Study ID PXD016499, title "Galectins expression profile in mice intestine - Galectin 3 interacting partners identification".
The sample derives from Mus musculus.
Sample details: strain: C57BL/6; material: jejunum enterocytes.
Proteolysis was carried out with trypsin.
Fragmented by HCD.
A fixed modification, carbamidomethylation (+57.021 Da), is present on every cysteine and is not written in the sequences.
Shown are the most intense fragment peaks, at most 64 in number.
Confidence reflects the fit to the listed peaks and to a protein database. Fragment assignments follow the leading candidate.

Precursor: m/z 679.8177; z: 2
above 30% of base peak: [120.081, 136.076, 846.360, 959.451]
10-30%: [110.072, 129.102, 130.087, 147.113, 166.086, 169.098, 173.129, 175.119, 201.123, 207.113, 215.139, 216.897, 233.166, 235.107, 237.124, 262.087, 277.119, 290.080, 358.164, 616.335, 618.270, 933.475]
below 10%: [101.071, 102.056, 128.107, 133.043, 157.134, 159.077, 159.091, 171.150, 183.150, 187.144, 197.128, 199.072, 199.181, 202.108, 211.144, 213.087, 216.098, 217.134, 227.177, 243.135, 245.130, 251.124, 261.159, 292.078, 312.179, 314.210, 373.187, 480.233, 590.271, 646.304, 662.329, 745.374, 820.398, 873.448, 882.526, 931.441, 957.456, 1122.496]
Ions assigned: 166.086 y(1) +F | 237.124 y(2) +A | 245.130 b(2) +MI | 618.270 b(5) +H[+15.9949]GY | 358.164 b(6)(2+) +P | 846.360 b(7) +M | 959.451 b(8) +I | 480.233 b(8)(2+) | 1122.496 b(9) +Y | 217.134 a(2) | 590.271 a(5) | 207.113 int(YA-CO) | 235.107 int(YA) | 110.072 H immonium | 120.081 F immonium | 136.076 Y immonium
Best candidate: MIH[+15.9949]GYPMIYAF
Probability correct: 60%
Close rivals: M[+15.9949]IHGYPMIYAF (confidence 35%)
Same sequence; the site is what is uncertain.
Organism: Mus musculus
Precursor neutral mass: 1357.621 Da